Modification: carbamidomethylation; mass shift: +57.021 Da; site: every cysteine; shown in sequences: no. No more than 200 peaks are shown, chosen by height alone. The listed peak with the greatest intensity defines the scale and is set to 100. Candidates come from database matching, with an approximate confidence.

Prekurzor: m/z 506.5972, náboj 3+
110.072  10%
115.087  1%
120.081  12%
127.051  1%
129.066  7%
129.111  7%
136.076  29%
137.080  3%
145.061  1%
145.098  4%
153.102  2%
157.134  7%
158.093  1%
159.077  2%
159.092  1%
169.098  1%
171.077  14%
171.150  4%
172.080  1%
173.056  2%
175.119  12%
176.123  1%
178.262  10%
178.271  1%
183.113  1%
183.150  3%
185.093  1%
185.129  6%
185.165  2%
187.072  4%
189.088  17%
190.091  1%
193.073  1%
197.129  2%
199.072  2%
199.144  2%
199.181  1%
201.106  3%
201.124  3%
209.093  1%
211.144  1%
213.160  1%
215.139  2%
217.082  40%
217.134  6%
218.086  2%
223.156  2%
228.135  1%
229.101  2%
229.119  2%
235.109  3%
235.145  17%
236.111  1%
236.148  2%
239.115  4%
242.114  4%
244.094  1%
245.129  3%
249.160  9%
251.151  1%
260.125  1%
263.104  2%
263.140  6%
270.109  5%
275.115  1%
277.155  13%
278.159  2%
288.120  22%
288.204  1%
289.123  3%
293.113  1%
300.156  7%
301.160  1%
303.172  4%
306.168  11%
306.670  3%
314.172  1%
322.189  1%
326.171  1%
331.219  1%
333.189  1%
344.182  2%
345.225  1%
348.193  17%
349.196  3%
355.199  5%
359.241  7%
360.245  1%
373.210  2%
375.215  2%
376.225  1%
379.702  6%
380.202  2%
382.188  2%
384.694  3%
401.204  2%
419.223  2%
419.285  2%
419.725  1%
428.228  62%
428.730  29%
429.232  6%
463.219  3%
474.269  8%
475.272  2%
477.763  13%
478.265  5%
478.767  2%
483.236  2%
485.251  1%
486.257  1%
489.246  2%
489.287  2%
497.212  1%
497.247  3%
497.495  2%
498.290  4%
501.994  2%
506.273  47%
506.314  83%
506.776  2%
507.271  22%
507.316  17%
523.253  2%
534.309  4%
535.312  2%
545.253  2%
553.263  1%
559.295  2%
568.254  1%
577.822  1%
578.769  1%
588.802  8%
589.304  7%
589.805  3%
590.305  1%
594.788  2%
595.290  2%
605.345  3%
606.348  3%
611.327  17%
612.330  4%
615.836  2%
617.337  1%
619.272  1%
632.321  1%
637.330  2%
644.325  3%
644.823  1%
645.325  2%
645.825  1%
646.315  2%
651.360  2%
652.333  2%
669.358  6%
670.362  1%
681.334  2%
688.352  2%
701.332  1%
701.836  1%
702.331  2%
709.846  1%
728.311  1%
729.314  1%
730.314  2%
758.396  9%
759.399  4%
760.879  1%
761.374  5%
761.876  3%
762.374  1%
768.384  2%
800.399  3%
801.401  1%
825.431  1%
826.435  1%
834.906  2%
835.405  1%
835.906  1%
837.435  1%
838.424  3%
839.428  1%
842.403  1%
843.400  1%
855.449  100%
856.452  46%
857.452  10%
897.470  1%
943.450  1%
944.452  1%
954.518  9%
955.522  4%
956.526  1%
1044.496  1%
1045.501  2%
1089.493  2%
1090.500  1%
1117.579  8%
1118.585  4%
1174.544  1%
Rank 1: TDALYVPFHDAIR, 0.99
Modifications: none
Calculated monoisotopic mass: 1516.7674 Da
Intensity explained: 61%
Cleavages seen: 11 of 12
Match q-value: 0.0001
From protein: N-formylglutamate amidohydrolase protein (RHE_CH02888, Q2K680)
Organism: Rhizobium etli
Neutral mass: 1516.770 Da
Stretches of unproven order: T1-D2
Annotation: y7+ = 855.449; y7++ = 428.228; y7+ M+1 = 856.452; b2+ = 217.082; y7++ M+1 = 428.730; imm(Y) = 136.076; b3+ = 288.120; internal-YV-CO = 235.145; internal-ALY = 348.193; a2+ = 189.088; y5+ = 611.327; y8++ = 477.763; internal-LY = 277.155; y1+ = 175.119; imm(F) = 120.081; y5++ = 306.168; y7+ M+2 = 857.452; imm(H) = 110.072; y6+ = 758.396; internal-LY-CO = 249.160; y8+ = 954.518; y4+ = 474.269; y9+ = 1117.579; internal-AL-CO = 157.134; y3+ = 359.241; internal-DAL = 300.156; internal-PF-CO = 217.134; internal-YV = 263.140; y6++ = 379.702; internal-AL = 185.129; y7++ M+2 = 429.232; y8++ M+1 = 478.265; b3-H2O+ = 270.109; y9+ M+1 = 1118.585; y8+ M+1 = 955.522; y5+ M+1 = 612.330; internal-DA = 187.072; y6+ M+1 = 759.399; internal-PF = 245.129; internal-DALY = 463.219; imm(Y) M+1 = 137.080; internal-ALY M+1 = 349.196; b3+ M+1 = 289.123; y5++ M+1 = 306.670; y7-NH3+ = 838.424; b2+ M+1 = 218.086; y9++ = 559.295; internal-DA-CO = 159.077; y11++ = 651.360; y7-H2O++ = 419.223; internal-PFHDAI = 681.334; y6++ M+1 = 380.202; b4+ = 401.204; b2-H2O+ = 199.072; internal-YV-CO M+1 = 236.148; internal-VP = 197.129; a4+ = 373.210; y8++ M+2 = 478.767; internal-LY M+1 = 278.159; y4+ M+1 = 475.272; internal-PFH = 382.188; y10++ = 615.836; y1-NH3+ = 158.093; y7-NH3+ M+1 = 839.428; internal-DAL M+1 = 301.160; internal-LYV = 376.225; internal-PFHDA = 568.254; a2+ M+1 = 190.091; a3+ = 260.125; y7-H2O+ = 837.435; internal-PFHD = 497.212; y3+ M+1 = 360.245; y2+ = 288.204; y1+ M+1 = 176.123; y8+ M+2 = 956.526; y7-H2O++ M+1 = 419.725

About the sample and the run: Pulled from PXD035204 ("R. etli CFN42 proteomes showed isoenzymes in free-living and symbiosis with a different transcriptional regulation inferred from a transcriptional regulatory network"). The sample was obtained from Rhizobium etli CFN 42. Sample details: strain: CFN42; material: free-living cells; setting: free-living culture; time: 6 h growth; medium: minimal medium with ammonium chloride and succinate. Peptides were generated by digestion with trypsin. Spectra were acquired by HCD fragmentation; the instrument was LTQ.